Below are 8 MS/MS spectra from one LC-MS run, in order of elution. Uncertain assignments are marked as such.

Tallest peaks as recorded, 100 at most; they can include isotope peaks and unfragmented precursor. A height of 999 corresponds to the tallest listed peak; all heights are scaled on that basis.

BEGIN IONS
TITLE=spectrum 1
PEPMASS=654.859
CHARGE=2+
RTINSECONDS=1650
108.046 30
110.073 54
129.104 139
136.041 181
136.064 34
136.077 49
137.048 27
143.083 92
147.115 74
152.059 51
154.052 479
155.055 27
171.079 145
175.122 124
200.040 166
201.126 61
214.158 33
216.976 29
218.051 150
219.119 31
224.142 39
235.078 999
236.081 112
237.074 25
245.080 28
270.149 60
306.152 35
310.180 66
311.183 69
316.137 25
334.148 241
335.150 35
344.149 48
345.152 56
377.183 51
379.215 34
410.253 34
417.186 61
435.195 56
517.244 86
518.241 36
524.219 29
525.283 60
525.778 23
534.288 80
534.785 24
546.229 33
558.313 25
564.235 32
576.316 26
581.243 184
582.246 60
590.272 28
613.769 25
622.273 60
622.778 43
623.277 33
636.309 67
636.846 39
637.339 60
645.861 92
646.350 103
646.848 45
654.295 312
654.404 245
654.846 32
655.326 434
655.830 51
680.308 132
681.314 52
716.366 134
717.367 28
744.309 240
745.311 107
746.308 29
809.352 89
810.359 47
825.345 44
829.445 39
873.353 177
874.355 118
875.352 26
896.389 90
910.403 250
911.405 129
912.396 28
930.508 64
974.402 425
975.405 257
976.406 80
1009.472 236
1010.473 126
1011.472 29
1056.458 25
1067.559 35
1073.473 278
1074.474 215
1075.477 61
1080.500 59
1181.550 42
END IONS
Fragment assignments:
y1: 147.115
y6: 716.366
y7: 829.445
y8: 930.508
y9: 1067.559
y9(2+): 534.288
b3: 379.215
y1-18: 129.104
y9-18(2+): 525.283
b2-18: 224.142
b5-17: 576.316
a2: 214.158
precursor-18(2+): 645.861
precursor-17(2+): 646.350
imm. H: 110.073
y9(2+) 13C: 534.785
precursor-17(2+) 13C: 646.848
y6 13C: 717.367
First choice: QLHTLPQESQK, 85%
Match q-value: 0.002
Protein: DUF2334 domain-containing protein (CKN69_04585, A0A5F0MFU2)
Measured neutral mass: 1307.703 Da
Likely also present: SM(ox)VTEYGM(ox)SDR, charge 2, m/z 654.28; its peaks: y1 175.122, b2 235.078, b3 334.148, y3 377.183, b4 435.195, y4 524.219, y5 581.243, y6 744.309, y7 873.353, y8 974.402, y9 1073.473

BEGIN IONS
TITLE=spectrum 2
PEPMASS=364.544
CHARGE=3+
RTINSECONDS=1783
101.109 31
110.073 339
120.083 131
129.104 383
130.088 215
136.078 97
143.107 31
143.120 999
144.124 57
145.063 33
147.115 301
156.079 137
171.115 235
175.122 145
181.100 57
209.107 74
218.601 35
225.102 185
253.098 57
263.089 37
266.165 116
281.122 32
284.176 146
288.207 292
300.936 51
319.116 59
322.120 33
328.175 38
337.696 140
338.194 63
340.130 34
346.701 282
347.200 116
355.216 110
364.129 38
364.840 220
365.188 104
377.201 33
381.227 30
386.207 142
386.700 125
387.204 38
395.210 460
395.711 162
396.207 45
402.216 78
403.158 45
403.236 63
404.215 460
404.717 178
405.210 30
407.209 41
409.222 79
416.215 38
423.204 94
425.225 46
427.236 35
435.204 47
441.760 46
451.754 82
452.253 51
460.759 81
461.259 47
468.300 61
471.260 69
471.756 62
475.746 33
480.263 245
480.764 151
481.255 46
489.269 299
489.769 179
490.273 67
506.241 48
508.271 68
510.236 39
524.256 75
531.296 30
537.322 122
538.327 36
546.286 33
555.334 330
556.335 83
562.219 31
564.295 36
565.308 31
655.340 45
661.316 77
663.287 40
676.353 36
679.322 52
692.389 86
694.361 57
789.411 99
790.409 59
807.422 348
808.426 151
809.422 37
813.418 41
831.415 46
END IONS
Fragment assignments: no ion series assigned
First choice: unassigned
Measured neutral mass: 1090.610 Da

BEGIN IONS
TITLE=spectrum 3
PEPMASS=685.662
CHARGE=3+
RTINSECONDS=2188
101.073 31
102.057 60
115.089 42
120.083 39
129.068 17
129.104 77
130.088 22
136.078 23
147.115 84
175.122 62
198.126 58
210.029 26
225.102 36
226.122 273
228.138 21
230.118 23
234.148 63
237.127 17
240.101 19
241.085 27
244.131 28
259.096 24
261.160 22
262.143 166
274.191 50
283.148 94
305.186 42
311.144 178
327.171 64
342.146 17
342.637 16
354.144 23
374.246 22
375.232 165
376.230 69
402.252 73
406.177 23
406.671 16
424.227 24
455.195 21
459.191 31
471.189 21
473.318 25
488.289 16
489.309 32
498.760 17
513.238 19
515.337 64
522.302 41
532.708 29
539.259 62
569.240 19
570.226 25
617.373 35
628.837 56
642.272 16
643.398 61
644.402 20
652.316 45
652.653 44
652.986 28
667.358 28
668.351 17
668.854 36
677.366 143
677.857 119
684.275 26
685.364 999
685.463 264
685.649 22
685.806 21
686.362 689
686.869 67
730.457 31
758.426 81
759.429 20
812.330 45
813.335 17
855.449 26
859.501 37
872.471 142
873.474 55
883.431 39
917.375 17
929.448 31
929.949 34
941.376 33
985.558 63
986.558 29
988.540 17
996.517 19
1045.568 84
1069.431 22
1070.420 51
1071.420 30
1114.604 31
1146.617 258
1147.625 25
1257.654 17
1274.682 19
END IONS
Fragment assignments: no ion series assigned
First choice: none found
Measured neutral mass: 2053.964 Da

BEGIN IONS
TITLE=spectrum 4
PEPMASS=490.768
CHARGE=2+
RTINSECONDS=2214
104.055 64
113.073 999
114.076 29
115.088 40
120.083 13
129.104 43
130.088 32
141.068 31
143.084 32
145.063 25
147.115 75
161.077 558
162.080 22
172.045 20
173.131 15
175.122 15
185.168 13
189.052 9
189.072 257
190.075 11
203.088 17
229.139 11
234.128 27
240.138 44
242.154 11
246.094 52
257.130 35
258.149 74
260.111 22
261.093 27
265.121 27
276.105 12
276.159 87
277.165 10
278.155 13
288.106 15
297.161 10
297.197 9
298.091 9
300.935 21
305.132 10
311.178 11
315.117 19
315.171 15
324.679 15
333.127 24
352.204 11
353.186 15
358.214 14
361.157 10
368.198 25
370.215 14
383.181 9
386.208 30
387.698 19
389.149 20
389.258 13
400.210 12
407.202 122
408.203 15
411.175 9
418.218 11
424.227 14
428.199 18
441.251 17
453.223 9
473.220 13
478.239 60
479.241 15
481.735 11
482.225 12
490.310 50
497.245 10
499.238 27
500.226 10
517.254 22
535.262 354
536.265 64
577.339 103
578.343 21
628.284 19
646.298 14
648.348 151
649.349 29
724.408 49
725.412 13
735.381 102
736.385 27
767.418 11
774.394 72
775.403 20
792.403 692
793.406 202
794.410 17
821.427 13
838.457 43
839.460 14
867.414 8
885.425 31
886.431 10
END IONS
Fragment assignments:
y1: 175.122
y3: 389.258
y5: 577.339
y6: 724.408
y7: 838.457
b2: 143.084
b3: 257.130
y7-17: 821.427
b5-18: 473.220
a2: 115.088
imm. F: 120.083
y5 13C: 578.343
y6 13C: 725.412
y7 13C: 839.460
First choice: AANFSTLTR, 75%
Measured neutral mass: 979.521 Da

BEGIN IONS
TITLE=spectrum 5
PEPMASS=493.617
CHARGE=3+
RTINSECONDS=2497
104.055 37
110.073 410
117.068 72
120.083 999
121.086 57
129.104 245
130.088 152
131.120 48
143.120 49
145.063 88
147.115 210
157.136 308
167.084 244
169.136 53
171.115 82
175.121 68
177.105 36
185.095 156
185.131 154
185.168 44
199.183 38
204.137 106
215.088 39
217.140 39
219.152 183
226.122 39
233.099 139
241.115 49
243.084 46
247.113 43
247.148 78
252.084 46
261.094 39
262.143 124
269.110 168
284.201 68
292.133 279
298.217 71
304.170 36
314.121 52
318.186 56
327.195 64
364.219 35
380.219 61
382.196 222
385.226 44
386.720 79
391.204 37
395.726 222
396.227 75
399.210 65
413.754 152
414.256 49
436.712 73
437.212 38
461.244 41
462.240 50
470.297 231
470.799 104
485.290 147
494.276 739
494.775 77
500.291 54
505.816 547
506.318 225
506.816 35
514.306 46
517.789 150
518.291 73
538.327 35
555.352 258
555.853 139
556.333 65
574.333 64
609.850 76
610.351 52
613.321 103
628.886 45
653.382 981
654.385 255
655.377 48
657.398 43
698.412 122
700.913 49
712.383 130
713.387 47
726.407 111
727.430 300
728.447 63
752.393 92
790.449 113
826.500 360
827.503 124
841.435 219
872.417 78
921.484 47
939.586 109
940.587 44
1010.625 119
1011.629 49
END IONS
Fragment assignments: no ion series assigned
First choice: no peptide assigned
Measured neutral mass: 1477.829 Da

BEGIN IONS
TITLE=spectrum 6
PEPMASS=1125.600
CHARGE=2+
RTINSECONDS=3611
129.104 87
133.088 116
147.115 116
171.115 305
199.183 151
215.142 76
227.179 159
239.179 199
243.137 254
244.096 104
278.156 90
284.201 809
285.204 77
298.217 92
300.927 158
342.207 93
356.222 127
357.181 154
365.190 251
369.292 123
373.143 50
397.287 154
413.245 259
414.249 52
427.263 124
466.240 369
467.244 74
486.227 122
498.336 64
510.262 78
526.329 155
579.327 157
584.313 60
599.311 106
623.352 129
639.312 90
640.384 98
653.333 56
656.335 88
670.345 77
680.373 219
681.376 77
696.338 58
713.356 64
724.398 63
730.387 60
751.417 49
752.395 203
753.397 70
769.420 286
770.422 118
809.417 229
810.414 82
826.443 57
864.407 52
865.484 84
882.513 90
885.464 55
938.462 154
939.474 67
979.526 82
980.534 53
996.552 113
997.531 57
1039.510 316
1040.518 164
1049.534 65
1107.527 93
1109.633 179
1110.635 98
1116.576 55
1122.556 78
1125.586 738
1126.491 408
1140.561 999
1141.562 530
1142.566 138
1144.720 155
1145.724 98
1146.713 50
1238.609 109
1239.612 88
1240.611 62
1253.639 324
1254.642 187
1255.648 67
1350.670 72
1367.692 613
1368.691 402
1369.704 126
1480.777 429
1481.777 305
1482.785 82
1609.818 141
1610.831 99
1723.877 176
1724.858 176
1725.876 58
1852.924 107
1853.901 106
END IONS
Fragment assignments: no ion series assigned
First choice: not identified
Measured neutral mass: 2249.185 Da

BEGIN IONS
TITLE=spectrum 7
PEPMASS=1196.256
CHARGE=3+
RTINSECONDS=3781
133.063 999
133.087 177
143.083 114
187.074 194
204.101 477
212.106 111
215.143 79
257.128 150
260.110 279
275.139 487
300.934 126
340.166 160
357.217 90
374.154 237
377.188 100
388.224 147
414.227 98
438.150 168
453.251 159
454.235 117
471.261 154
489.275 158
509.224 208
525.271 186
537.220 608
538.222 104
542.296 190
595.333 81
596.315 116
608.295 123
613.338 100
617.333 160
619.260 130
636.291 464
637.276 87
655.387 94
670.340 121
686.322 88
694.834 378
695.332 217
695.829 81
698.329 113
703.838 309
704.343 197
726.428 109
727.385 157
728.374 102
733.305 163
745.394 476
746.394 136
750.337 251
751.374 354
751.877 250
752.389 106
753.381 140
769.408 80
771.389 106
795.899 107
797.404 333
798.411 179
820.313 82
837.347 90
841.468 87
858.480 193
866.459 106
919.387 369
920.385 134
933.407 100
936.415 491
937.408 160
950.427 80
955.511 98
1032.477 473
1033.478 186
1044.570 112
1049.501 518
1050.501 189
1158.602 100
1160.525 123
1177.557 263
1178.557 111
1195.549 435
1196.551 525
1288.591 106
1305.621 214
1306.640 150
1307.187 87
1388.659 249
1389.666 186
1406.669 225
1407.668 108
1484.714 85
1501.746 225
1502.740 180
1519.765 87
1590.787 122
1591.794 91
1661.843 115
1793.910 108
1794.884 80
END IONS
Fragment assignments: no ion series assigned
First choice: unassigned
Measured neutral mass: 3585.746 Da

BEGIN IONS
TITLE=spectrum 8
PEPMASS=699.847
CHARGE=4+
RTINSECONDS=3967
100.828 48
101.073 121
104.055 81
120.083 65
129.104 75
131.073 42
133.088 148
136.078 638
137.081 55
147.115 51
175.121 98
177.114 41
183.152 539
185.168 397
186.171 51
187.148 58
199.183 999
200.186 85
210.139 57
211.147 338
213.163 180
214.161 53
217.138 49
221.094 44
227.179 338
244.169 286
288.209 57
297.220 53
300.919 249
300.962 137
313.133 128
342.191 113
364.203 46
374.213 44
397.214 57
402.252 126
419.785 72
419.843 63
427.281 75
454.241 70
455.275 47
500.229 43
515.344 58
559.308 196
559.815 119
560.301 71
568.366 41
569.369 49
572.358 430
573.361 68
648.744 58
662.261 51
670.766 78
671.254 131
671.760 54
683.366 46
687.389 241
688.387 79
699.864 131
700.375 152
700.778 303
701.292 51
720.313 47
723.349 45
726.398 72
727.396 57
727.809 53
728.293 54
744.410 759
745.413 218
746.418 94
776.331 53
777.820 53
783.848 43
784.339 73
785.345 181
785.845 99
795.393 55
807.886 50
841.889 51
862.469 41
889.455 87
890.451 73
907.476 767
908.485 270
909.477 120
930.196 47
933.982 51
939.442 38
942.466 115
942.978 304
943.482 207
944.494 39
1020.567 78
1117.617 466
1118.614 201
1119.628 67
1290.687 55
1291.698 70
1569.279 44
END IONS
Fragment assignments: no ion series assigned
First choice: no peptide assigned
Measured neutral mass: 2795.359 Da

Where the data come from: Conditions of this sample: material: bacterial cells; medium: meat simulation medium; time: exponential growth phase. The digesting enzyme was trypsin. Recorded with HCD fragmentation (instrument: Q Exactive HF-X).